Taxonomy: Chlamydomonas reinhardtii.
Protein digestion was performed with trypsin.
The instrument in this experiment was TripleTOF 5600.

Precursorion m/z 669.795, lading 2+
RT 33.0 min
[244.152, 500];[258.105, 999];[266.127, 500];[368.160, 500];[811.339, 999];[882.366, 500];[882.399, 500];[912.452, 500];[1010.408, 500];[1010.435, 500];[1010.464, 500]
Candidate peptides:
* EGAAGAAGEEAT(ph)PK	90%
Formula: C51H84N15O25P
Theoretical neutral mass: 1337.5500 Da
Explained intensity: 62%
Measured neutral mass: 1337.575 Da
Order taken from the database: E1-A3, G5-A6, G8-K14
Assigned peaks:
[244.152, 500] ?;[258.105, 999] b3+;[266.127, 500] ?;[368.160, 500] b5-H2O+;[811.339, 999] y7+;[882.366, 500] y8+;[882.399, 500] ?;[912.452, 500] y10-H3PO4+;[1010.408, 500] y10+;[1010.435, 500] ?;[1010.464, 500] ?